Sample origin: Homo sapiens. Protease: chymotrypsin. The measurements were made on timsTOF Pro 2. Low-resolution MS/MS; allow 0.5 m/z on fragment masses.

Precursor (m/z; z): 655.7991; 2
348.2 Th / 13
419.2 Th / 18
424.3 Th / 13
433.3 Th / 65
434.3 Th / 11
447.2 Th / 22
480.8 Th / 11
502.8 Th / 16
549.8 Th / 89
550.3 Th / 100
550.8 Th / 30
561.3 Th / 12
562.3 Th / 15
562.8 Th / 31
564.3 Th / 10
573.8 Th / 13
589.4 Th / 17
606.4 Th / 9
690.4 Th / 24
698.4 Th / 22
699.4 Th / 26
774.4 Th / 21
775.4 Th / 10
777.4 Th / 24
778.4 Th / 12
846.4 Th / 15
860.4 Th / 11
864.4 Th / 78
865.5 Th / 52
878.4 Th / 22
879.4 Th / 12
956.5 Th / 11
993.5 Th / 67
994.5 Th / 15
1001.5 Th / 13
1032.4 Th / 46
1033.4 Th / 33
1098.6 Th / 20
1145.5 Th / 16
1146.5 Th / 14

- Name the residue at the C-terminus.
  Phenylalanine [F].

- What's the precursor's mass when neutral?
  Taking the proton mass 1.00728 off the m/z and then multiplying by 2 gives 1309.584 Da.

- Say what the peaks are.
  - y4, 433.3
- y5, 562.3
- y6, 690.4
- y7, 777.4
- y8, 864.4
- y9, 993.5
- y10²⁺, 562.8
- b4, 447.2
- b8, 878.4
- b10, 1032.4
- b11, 1145.5
- b8-H2O, 860.4
- a4, 419.2
- y4+i, 434.3
- y7+i, 778.4
- y8+i, 865.5
- b8+i, 879.4
- y9+i, 994.5
- b10+i, 1033.4
- b11+i, 1146.5

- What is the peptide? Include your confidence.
  ADMESSKEPGLF (99%)

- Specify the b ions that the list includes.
  b4, b8, b10 and b11.

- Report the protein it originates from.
  Guanylate kinase (GUK1, Q16774), residues 154 to 165.

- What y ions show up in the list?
  y4, y5, y6, y7, y8, y9 and y10.

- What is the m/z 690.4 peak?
  That peak, m/z 690.4, is y6: the last 6 residues (KEPGLF), charge 1+.